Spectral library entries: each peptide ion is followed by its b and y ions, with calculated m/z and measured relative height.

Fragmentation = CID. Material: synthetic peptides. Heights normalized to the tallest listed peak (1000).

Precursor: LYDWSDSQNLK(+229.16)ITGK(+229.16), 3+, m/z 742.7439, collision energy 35
277.155 17 = b2
376.276 217 = y1
392.182 100 = b3
433.297 433 = y2
502.847 500 = y5²⁺
534.345 833 = y3
559.389 233 = y6²⁺
578.261 50 = b4
616.411 483 = y7²⁺
647.429 700 = y4
665.293 1000 = b5
680.440 167 = y8²⁺
723.956 400 = y9²⁺
780.320 50 = b6
781.469 683 = y10²⁺
790.401 800 = b11²⁺
824.985 683 = y11²⁺
846.943 717 = b12²⁺
867.352 33 = b7
897.467 550 = b13²⁺
918.025 183 = y12²⁺
925.978 133 = b14²⁺
975.538 600 = y13²⁺
995.411 50 = b8
1004.687 17 = y5
1109.453 117 = b9
1117.771 50 = y6
1222.537 83 = b10

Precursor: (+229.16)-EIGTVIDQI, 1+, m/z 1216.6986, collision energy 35
359.213 30 = b1
472.297 70 = b2
529.318 40 = b3
630.366 120 = b4
729.434 270 = b5
745.409 30 = y7
842.518 300 = b6
858.493 40 = y8
957.545 1000 = b7
1085.604 960 = b8

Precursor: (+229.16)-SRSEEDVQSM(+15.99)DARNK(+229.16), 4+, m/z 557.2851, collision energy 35
345.193 22 = b4²⁺
359.232 1000 = y4²⁺
409.714 22 = b5²⁺
467.227 217 = b6²⁺
490.319 43 = y2
580.791 43 = b8²⁺
647.343 87 = y9²⁺
704.856 22 = y10²⁺
755.338 435 = b11²⁺

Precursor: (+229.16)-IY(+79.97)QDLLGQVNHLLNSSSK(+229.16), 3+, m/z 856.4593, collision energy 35
343.254 60 = b1
376.276 280 = y1
432.753 30 = y6²⁺
463.308 120 = y2
489.295 120 = y7²⁺
550.340 140 = y3
557.825 90 = y8²⁺
586.284 120 = b2
614.846 90 = y9²⁺
637.372 270 = y4
664.380 80 = y10²⁺
714.343 70 = b3
728.409 80 = y11²⁺
751.415 520 = y5
756.920 310 = y12²⁺
795.898 480 = b11²⁺
813.462 210 = y13²⁺
829.369 1000 = b4
864.499 510 = y6
870.004 130 = y14²⁺
908.982 400 = b13²⁺
927.518 30 = y15²⁺
942.453 200 = b5
966.003 230 = b14²⁺
977.583 380 = y7
991.547 50 = y16²⁺
1009.519 60 = b15²⁺
1053.035 40 = b16²⁺
1055.538 260 = b6
1096.551 80 = b17²⁺
1112.559 120 = b7
1114.642 120 = y8
1228.685 120 = y9
1240.618 150 = b8
1327.753 30 = y10
1339.686 120 = b9
1453.729 150 = b10
1455.812 40 = y11

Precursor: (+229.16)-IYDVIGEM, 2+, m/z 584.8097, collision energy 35
279.101 100 = y2
336.122 180 = y3
343.254 40 = b1
449.206 280 = y4
506.318 40 = b2
548.275 90 = y5
621.345 20 = b3
663.302 10 = y6
720.413 380 = b4
833.497 1000 = b5
890.518 290 = b6
1019.561 530 = b7

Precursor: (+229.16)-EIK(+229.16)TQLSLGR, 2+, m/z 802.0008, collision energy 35
345.224 54 = y3
359.213 207 = b1
432.257 141 = y4
472.297 109 = b2
529.834 98 = b5²⁺
545.341 87 = y5
566.356 98 = y8²⁺
586.376 196 = b6²⁺
622.898 1000 = y9²⁺
629.892 250 = b7²⁺
673.399 141 = y6
686.434 293 = b8²⁺
714.945 337 = b9²⁺
774.447 239 = y7
829.555 163 = b3
930.602 65 = b4
1058.661 120 = b5
1131.705 217 = y8
1171.745 163 = b6
1244.789 250 = y9
1258.777 65 = b7
1371.861 54 = b8
1428.883 304 = b9

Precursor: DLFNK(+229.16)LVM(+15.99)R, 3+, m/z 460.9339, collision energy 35
175.119 113 = y1
229.118 170 = b2
322.154 170 = y2
376.187 94 = b3
421.223 434 = y3
424.247 1000 = b5²⁺
446.286 226 = y5²⁺
480.789 396 = b6²⁺
490.230 57 = b4
503.307 604 = y6²⁺
530.324 189 = b7²⁺
534.307 585 = y4
576.842 830 = y7²⁺
603.841 226 = b8²⁺
633.384 38 = y8²⁺

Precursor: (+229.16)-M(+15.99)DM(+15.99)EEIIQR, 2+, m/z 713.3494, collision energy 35
303.178 50 = y2
329.698 20 = y5²⁺
377.206 100 = b1
394.219 20 = y6²⁺
416.262 150 = y3
492.233 710 = b2
525.250 40 = y8²⁺
529.346 680 = y4
639.268 470 = b3
658.388 440 = y5
768.311 200 = b4
787.431 100 = y6
897.353 350 = b5
934.466 1000 = y7
1010.437 290 = b6
1049.493 200 = y8
1123.521 270 = b7
1251.580 280 = b8

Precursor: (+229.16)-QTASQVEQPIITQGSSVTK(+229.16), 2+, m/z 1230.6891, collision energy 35
358.229 30 = b1
376.276 40 = y1
459.276 60 = b2
477.323 120 = y2
530.314 100 = b3
576.392 40 = y3
617.346 100 = b4
663.424 70 = y4
744.435 20 = y12²⁺
745.404 340 = b5
750.456 60 = y5
807.477 250 = y6
808.956 70 = y13²⁺
844.473 340 = b6
935.536 120 = y7
973.515 510 = b7
1001.555 10 = y17²⁺
1036.584 590 = y8
1101.574 980 = b8
1149.668 320 = y9
1198.627 80 = b9
1262.752 40 = y10
1311.711 230 = b10
1359.804 1000 = y11
1424.795 260 = b11
1487.863 190 = y12
1525.842 60 = b12
1616.906 240 = y13
1653.901 60 = b13
1710.922 20 = b14
1715.974 100 = y14
1797.954 20 = b15
1844.033 30 = y15
1884.986 10 = b16
1931.065 60 = y16
1984.055 30 = b17

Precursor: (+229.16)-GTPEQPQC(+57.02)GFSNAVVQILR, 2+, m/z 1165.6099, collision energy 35
388.239 103 = b2
529.346 103 = y4
573.835 69 = y10²⁺
614.335 310 = b4
628.414 138 = y5
727.482 103 = y6
742.393 448 = b5
794.917 69 = y14²⁺
798.520 103 = y7
858.946 34 = y15²⁺
912.562 517 = y8
967.505 103 = b7
971.994 34 = y17²⁺
999.595 172 = y9
1022.518 69 = y18²⁺
1127.535 103 = b8
1146.663 103 = y10
1203.684 172 = y11
1331.625 103 = b10
1363.715 138 = y12
1418.657 34 = b11
1491.774 69 = y13
1532.700 34 = b12
1588.826 1000 = y14
1603.737 69 = b13
1702.806 69 = b14
1716.885 172 = y15
1801.874 103 = b15
1942.980 276 = y17

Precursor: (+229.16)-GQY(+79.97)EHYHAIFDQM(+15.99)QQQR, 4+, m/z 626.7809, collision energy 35
216.122 10 = y3²⁺
280.151 20 = y4²⁺
287.192 10 = b1
303.178 170 = y2
353.669 70 = y5²⁺
408.839 140 = b7³⁺
415.250 20 = b2
417.698 100 = y6²⁺
431.236 290 = y3
432.518 90 = b8³⁺
462.694 40 = b5²⁺
470.213 120 = b9³⁺
473.226 20 = y11³⁺
475.211 100 = y7²⁺
519.236 130 = b10³⁺
527.581 20 = y12³⁺
544.226 50 = b6²⁺
548.746 100 = y8²⁺
557.578 330 = b11³⁺
559.295 500 = y4
573.267 50 = y13³⁺
600.264 970 = b12³⁺
605.288 310 = y9²⁺
612.755 220 = b7²⁺
616.281 110 = y14³⁺
640.806 10 = y10²⁺
648.274 210 = b8²⁺
649.276 1000 = b13³⁺
691.962 400 = b14³⁺
697.291 60 = y15³⁺
704.816 620 = b9²⁺
706.330 370 = y5
709.336 20 = y11²⁺
734.649 600 = b15³⁺
777.335 400 = b16³⁺
778.350 390 = b10²⁺
787.323 50 = b4
790.867 10 = y12²⁺
834.389 50 = y6
835.864 700 = b11²⁺
859.397 20 = y13²⁺
899.893 510 = b12²⁺
924.381 20 = b5
949.416 50 = y7
973.411 140 = b13²⁺
1037.440 20 = b14²⁺
1087.445 10 = b6
1096.484 20 = y8

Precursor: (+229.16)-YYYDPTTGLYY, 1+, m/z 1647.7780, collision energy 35
556.297 50 = b2
719.360 70 = b3
814.398 30 = y7
834.387 1000 = b4
931.440 10 = b5
1032.488 50 = b6
1133.535 60 = b7
1190.557 120 = b8
1255.552 10 = y10
1303.641 330 = b9
1466.704 340 = b10